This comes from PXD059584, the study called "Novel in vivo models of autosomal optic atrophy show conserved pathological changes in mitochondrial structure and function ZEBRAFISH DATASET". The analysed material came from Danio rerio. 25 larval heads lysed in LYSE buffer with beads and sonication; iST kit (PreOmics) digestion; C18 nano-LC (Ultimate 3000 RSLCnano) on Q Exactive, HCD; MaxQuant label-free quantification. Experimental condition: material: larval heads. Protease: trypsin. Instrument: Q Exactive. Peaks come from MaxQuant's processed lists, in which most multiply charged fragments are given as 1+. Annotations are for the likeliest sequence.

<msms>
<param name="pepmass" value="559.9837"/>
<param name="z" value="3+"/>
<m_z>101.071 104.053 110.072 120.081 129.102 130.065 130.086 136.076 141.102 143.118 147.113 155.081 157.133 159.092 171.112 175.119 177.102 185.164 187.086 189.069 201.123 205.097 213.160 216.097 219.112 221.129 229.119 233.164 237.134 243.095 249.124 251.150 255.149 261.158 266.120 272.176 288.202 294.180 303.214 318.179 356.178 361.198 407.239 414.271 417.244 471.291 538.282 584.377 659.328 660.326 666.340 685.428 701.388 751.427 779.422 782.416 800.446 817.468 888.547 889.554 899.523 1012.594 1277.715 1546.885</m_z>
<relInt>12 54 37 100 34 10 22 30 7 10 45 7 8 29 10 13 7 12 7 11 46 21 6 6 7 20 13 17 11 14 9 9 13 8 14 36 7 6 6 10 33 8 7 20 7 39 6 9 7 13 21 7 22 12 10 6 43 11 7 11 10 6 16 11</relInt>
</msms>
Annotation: 147.113 y1 | 414.271 y4 | 471.291 y5 | 584.377 y6 | 685.428 y7 | 800.446 y8 | 899.523 y9 | 1012.594 y10 | 1277.715 y12 | 1546.885 y15 | 189.069 b2 | 538.282 b5 | 666.340 b6 | 779.422 b7 | 129.102 y1-H2O | 130.086 y1-NH3 | 751.427 a7 | 407.239 GLVH internal | 101.071 immonium Q | 104.053 immonium M | 110.072 immonium H
Suggested sequence: MGLVHQLVDTLGPGLK
P(correct): 0.99
Mods: none
Chemical formula: C75H128N20O21S
Matched intensity: 40%
Backbone bonds with an ion: 12 of 15
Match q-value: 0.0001
From protein: Trifunctional enzyme subunit alpha, mitochondrial (hadhab, A3KMH5)
Residues: 215-230
Taxon: Danio rerio
Neutral mass: 1676.929 Da